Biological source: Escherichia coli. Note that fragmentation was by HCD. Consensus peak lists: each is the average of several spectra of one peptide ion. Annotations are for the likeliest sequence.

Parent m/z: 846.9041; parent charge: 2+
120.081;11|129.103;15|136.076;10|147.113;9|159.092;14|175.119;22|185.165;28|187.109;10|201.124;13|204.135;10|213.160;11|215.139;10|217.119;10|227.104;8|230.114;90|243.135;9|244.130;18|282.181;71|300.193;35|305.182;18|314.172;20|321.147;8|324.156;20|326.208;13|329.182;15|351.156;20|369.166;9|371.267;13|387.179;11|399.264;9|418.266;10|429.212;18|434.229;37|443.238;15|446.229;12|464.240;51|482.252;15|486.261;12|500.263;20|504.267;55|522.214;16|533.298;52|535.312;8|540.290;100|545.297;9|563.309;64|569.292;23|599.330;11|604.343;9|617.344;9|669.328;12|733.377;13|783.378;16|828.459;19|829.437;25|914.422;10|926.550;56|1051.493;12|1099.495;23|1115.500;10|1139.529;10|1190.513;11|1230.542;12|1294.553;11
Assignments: {"136.08": "imm. Y", "175.12": "y1", "187.11": "b2", "282.18": "b3-H2O", "300.19": "b3", "324.16": "internal EPP", "371.27": "a4", "399.26": "b4", "443.24": "y4", "540.29": "y5", "669.33": "y6", "783.38": "y7", "914.42": "y8", "1099.50": "y10", "1294.55": "y11"}
Top candidate: VSLVY[Dioxidation]GQMNEPPGNR
Estimated confidence: very high
Other candidates: none close
PTMs: dioxidation on Y5
Elemental formula: C71H113N21O25S
Calculated mass: 1691.7937 Da
Bond coverage: 10 of 14
Source protein: ATP synthase subunit beta (atpD, P0ABB4)
Residues: 203-217
Protein's organism: Escherichia coli
Order not fixed by the main ion series: V1-S2, G6-Q7, P12-N14